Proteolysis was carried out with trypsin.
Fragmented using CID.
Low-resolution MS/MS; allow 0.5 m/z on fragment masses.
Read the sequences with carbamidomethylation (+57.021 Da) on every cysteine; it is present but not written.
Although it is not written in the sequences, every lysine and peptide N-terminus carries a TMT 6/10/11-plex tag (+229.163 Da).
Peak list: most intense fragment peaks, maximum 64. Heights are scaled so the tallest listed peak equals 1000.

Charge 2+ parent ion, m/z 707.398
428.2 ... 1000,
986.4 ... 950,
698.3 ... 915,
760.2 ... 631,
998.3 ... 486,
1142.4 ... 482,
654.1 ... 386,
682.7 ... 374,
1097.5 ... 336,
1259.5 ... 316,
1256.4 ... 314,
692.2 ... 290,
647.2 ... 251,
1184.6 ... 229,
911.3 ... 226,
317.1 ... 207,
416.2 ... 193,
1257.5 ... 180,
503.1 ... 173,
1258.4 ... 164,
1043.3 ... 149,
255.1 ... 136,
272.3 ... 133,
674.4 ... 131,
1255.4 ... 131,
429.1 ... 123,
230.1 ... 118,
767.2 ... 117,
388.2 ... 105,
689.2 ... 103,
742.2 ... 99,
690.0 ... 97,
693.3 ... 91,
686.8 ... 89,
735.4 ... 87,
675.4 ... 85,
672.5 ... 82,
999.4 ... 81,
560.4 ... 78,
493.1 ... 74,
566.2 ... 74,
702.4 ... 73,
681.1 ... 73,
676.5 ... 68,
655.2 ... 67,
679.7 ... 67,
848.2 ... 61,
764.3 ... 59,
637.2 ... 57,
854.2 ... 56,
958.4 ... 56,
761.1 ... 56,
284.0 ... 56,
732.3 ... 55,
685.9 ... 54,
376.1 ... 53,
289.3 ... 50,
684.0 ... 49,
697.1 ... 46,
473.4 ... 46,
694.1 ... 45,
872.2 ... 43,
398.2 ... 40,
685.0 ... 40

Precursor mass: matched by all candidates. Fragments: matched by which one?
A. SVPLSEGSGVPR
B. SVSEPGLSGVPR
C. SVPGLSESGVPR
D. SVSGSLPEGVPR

D

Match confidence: 99%
Ions assigned: 428.2 y4, 986.4 b8, 698.3 parent-H2O^2, 760.2 b6, 998.3 y10, 1142.4 b10, 654.1 y6, 1097.5 y11, 647.2 b5, 911.3 y9, 317.1 b1, 416.2 b2, 503.1 b3, 1043.3 b9, 255.1 y2-NH3, 272.3 y2, 429.1 y4+i, 767.2 y7, 388.2 a2, 742.2 b6-H2O, 999.4 y10+i, 560.4 b4, 655.2 y6+i, 637.2 y6-NH3, 854.2 y8, 958.4 a8, 761.1 b6+i, 732.3 a6, 289.3 a1, 398.2 b2-H2O